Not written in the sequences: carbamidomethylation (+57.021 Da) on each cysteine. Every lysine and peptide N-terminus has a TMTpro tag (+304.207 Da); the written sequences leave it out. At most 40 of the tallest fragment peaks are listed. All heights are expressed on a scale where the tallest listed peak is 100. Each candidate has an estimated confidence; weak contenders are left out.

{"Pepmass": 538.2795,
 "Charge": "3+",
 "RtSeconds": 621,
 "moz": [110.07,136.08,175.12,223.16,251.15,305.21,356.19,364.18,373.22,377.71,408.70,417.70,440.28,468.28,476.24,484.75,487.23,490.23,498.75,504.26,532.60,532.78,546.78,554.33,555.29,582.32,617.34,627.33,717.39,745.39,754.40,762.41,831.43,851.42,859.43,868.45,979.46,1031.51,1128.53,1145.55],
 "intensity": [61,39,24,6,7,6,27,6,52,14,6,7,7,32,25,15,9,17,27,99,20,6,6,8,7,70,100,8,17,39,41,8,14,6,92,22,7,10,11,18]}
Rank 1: YNYNHLMPTR
Posterior probability: 0.99
Modified residues: only the fixed ones
Elemental formula: C66[13C]7H110N18[15N]2O19S
Monoisotopic mass: 1611.8152 Da
Mass error: +0.9 ppm
Intensity explained: 92%
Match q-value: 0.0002
Protein: Large ribosomal subunit protein eL27 (Rpl27, P61358)
Position in protein: 75-84
Protein's organism: Mus musculus
Termini: one end was not made by the enzyme
Residues the ladder does not order: P8-T9
Annotated peaks:
y5	617.34
y4	504.26
b4	859.43
b2	582.32
imm H	110.07
y3	373.22
y6	754.40
imm Y	136.08
b3	745.39
b1	468.28
b5++	498.75
y3-NH3	356.19
y1	175.12
y7	868.45
parent-NH3+++	532.60
y9	1145.55
a3	717.39
b5-NH3++	490.23
a4	831.43
y6++	377.71
y9-NH3	1128.53
y8	1031.51
y4-NH3	487.23
a2	554.33
internal-HL	251.15
b5-NH3	979.46
a1	440.28
b6++	555.29
y7-NH3	851.42
whole tag	305.21
internal-HL-CO	223.16
b6-NH3++	546.78

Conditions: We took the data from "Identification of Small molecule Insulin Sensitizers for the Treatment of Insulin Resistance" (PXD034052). The specimen is from Mus musculus. The study develops a luminescence-based high-throughput assay for GLUT4 translocation and identifies a small-molecule insulin sensitizer that acts through Unc119 proteins, independently of PPAR. Proteomics samples were TMTpro 16-plex labelled, pooled and fractionated, so each run holds a mix of conditions. Enzymatic digestion was performed using trypsin. The peptide ions were fragmented by HCD; the mass spectrometer was Orbitrap Eclipse.